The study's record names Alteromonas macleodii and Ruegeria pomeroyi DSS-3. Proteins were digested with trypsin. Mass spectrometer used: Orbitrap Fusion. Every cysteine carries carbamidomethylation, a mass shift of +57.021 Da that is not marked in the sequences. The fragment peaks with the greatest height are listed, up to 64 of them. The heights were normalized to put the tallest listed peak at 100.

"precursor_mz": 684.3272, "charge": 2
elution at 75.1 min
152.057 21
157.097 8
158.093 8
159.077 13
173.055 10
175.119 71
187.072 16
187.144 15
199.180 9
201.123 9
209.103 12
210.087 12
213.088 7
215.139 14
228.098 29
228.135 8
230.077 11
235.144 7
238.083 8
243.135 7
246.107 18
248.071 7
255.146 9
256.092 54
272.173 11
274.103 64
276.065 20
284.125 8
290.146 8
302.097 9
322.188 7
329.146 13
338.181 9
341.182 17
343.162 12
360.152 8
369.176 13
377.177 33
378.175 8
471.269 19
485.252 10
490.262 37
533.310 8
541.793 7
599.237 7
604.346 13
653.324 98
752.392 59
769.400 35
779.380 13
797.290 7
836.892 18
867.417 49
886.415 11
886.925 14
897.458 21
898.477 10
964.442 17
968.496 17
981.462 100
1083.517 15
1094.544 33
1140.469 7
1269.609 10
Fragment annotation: y1 +R (175.119), y2 +D (290.146), y3 +S (377.177), y4 +L (490.262), y5 +Y (653.324), y6 +V (752.392), y7 +D (867.417), y8 +N (981.462), y9 +L (1094.544), b2 +DG (173.055), b3 +T (274.103), y1-17 (158.093), y3-17 (360.152), y8-17 (964.442), b3-18 (256.092), b4-18 (369.176), a3 (246.107), internal GT (159.077), internal TL-28 (187.144), internal LS (201.123), internal TL (215.139), internal LN (228.135), internal ND (230.077), internal NDV (329.146), internal LND (343.162)
Peptide matches: {"DGTLNDVYLSDR": "99%"}
Calculated monoisotopic mass: 1366.6365 Da; Mass error: +2.5 ppm; Share of listed intensity explained: 62%; Source protein: Membrane protein, putative (SPO3780, Q5LLY5); Protein positions: 167-178; Measured neutral mass: 1366.640 Da; Order not fixed by the main ion series: D1-G2